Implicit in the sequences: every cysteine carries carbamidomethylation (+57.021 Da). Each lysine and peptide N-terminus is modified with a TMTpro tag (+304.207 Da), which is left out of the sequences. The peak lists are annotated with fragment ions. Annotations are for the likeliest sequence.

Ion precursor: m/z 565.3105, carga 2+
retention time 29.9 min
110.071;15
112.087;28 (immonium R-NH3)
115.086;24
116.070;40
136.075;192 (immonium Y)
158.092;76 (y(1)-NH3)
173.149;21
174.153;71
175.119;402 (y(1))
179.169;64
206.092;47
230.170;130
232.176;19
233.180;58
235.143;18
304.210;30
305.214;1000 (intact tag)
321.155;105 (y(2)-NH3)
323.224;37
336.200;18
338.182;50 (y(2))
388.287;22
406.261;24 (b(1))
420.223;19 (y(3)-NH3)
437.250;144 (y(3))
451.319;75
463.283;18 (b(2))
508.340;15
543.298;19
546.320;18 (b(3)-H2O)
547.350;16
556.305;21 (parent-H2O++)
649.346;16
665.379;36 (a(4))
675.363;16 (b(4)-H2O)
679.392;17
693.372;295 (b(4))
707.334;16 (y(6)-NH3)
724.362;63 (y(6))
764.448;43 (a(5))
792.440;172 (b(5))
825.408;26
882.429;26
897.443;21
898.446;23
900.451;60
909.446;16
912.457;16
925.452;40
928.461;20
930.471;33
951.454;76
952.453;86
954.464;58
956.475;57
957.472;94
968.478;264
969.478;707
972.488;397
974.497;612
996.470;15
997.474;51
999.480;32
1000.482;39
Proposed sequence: TGTEVYR (confidence 98%)
Molecular formula: C43[13C]7H81N11[15N]2O16
Calculated mass: 1128.6100 Da
Precursor mass error: -3.1 ppm
Matched intensity: 44%
Bond coverage: 5 of 6
Organism: Homo sapiens
Precursor neutral mass: 1128.606 Da
Residues the ladder does not order: T3-E4

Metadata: The sample analysed here came from Homo sapiens. The proteins were cleaved with trypsin. MS/MS on Orbitrap Exploris 480, fragmentation by HCD.